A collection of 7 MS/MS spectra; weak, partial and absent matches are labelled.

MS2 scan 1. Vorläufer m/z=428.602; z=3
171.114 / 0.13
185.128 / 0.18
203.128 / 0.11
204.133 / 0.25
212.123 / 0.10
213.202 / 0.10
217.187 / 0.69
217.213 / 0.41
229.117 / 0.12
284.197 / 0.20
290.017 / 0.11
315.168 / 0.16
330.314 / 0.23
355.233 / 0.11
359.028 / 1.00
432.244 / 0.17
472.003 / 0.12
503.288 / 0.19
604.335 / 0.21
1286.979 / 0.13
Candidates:
- LAVEALVRTRR 0.60
- something else 0.40
Peaks accounted for:
b2 185.13
b3 284.20

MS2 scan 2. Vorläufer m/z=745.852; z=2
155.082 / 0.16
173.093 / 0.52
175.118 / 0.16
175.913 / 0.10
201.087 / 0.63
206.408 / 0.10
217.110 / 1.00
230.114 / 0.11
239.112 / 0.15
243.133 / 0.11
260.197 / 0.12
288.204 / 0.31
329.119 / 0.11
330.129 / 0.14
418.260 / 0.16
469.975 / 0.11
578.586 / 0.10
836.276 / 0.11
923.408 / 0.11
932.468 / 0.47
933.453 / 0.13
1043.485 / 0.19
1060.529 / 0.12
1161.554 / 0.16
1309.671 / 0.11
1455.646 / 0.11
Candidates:
- AEETQGNVDEASLK 0.90
Peaks accounted for:
y2 260.20
y4 418.26
y9 932.47
y10 1060.53
b2 201.09
b3 330.13
y10-NH3 1043.49
a2 173.09
internal TQ 230.11

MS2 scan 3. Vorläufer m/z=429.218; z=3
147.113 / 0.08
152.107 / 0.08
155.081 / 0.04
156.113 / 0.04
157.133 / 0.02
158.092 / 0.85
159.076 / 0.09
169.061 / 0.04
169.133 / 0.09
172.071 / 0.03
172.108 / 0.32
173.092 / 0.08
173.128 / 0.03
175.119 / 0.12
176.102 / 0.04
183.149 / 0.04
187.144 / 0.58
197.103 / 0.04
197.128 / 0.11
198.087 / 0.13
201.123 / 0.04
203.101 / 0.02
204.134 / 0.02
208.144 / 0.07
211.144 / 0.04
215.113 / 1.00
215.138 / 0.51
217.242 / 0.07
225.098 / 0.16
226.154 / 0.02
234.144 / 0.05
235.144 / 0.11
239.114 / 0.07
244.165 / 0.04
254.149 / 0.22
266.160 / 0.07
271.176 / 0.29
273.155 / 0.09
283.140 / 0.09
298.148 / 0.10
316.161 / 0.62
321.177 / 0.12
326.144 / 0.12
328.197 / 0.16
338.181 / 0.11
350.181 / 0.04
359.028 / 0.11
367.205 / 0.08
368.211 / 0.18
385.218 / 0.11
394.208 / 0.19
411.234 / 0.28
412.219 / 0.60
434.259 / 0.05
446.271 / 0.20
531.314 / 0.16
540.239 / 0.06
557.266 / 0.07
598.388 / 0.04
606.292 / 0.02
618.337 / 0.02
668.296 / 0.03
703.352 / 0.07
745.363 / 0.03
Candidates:
- SHISDQSPLSSK 0.90
Peaks accounted for:
y1 147.11
y2 234.14
y3 321.18
y4 434.26
y5 531.31
y5^2 266.16
y6 618.34
b2 225.10
b3 338.18
b5 540.24
b6 668.30
b6-NH3^2 326.14
a2 197.10

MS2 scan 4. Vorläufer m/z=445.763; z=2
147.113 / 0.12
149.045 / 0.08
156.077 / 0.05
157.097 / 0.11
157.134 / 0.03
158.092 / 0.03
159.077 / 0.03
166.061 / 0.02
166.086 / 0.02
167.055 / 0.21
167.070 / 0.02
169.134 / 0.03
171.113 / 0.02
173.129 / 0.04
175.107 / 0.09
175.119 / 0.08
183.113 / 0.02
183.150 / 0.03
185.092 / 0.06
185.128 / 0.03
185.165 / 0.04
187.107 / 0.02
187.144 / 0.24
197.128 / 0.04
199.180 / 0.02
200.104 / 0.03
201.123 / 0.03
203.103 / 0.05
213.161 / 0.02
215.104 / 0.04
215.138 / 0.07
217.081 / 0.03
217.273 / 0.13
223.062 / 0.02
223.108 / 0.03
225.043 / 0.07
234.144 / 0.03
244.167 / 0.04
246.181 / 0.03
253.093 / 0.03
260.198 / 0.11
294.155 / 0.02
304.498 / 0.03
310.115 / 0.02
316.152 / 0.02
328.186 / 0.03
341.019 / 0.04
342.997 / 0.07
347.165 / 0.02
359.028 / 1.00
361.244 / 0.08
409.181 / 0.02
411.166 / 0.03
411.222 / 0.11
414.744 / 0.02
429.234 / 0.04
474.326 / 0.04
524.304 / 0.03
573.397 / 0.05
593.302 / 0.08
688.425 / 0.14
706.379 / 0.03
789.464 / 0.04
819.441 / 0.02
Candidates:
- TTDVLTIK 0.99
Peaks accounted for:
y1 147.11
y2 260.20
y3 361.24
y4 474.33
y5 573.40
y6 688.43
y7 789.46
b2 203.10
b2-H2O 185.09
a2 175.11

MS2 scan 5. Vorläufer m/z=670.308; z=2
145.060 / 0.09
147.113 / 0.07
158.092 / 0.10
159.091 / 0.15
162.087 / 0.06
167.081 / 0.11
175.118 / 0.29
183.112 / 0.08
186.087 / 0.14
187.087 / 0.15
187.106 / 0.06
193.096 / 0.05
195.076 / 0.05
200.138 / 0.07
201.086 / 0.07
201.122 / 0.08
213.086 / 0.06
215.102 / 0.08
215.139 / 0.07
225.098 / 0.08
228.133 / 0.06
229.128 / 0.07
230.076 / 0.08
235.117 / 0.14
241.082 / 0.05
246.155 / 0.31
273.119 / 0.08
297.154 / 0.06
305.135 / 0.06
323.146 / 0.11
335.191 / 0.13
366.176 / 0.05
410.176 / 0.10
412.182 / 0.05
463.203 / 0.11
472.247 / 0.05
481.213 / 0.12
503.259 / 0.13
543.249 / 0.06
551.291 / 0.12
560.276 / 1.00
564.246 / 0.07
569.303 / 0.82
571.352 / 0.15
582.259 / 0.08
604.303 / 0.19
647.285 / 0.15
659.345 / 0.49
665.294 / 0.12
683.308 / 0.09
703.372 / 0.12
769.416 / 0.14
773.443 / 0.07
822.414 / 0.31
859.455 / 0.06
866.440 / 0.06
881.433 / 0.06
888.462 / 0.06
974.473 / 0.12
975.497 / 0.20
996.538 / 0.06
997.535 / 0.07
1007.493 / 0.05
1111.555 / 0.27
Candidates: none found

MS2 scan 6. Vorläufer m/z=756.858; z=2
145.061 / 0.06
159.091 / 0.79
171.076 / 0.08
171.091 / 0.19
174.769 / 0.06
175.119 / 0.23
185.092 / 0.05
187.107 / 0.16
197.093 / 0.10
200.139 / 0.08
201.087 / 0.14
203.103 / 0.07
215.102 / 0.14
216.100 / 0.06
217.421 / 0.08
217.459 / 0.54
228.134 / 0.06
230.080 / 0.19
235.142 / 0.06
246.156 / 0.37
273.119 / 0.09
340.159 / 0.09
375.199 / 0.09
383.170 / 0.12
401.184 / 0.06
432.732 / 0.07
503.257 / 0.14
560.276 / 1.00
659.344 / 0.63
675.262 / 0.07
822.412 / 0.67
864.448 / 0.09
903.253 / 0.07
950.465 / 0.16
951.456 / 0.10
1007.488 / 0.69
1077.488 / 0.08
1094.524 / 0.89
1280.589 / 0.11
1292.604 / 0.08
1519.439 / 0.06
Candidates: no peptide assigned

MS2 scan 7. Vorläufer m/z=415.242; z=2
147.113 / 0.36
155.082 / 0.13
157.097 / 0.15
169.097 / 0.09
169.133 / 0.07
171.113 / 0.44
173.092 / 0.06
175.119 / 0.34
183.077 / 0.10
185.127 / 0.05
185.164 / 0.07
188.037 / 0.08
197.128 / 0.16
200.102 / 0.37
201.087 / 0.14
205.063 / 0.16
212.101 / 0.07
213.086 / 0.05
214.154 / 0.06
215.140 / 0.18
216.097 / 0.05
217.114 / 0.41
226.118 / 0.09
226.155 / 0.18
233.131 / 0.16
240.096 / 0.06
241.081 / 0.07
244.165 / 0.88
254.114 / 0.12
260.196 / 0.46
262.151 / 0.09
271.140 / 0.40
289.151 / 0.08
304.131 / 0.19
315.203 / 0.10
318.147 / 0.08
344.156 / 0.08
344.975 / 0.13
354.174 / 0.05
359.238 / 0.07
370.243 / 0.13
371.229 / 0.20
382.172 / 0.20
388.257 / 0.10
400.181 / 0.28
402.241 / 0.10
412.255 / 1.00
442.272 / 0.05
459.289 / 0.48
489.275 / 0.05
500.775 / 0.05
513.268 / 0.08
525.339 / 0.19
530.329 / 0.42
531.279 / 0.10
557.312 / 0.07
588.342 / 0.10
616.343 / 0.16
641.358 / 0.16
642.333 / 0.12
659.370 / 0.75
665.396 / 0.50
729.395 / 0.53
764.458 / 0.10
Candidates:
- GLEAAQIK 0.95
Peaks accounted for:
y1 147.11
y2 260.20
y3 388.26
y4 459.29
y5 530.33
y6 659.37
b2 171.11
y3-H2O 370.24
y3-NH3 371.23
y6-H2O 641.36
internal AAQ 271.14
internal EAAQ 400.18

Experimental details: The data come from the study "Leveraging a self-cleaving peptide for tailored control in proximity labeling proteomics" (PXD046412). The sample material stems from Homo sapiens. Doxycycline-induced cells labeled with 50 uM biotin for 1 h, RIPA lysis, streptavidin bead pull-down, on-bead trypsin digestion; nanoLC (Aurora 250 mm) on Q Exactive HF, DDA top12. The proteins underwent trypsin digestion. Tandem mass spectra were obtained on Q Exactive HF. Fragment peaks have been charge-reduced to 1+ wherever their charge could be determined.